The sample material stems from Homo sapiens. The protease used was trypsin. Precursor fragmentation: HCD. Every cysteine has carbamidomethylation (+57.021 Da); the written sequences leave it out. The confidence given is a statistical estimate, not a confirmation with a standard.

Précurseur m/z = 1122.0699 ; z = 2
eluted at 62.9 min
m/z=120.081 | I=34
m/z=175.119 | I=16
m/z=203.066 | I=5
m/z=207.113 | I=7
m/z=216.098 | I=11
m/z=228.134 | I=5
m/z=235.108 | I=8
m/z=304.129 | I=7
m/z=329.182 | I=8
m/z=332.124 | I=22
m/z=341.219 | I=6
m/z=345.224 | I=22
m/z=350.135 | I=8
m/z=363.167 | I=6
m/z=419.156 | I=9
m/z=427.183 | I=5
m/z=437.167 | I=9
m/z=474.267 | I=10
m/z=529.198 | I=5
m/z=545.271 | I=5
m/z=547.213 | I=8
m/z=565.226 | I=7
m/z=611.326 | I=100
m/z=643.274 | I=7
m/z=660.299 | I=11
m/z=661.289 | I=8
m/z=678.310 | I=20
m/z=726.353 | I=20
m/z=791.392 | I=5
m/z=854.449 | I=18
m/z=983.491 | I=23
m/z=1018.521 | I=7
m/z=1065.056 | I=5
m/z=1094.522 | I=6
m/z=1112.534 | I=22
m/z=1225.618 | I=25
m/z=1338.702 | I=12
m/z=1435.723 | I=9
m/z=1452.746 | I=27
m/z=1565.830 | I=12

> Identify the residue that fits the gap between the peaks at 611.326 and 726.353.
Observed difference: 115.027. Matching residue: aspartate (D). Residue mass: 115.027.

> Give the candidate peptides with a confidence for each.
DSFSQLINLLEEKDHEAVR, 0.99

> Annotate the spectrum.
[(611.326, "y5"), (120.081, "imm(F)"), (1452.746, "y12"), (1225.618, "y10"), (983.491, "y8"), (1112.534, "y9"), (332.124, "b3-H2O"), (345.224, "y3"), (726.353, "y6"), (678.310, "b6"), (854.449, "y7"), (175.119, "y1"), (1565.830, "y13"), (1338.702, "y11"), (216.098, "int SQ"), (660.299, "b6-H2O"), (474.267, "y4"), (419.156, "b4-H2O"), (437.167, "b4"), (1435.723, "y12-NH3"), (547.213, "b5-H2O"), (350.135, "b3"), (235.108, "int SF"), (661.289, "b6-NH3"), (329.182, "int SQL"), (565.226, "b5"), (207.113, "int SF-CO"), (1018.521, "b9"), (341.219, "int LIN"), (1094.522, "y9-H2O"), (363.167, "int FSQ"), (791.392, "b7"), (203.066, "b2"), (228.134, "int IN")]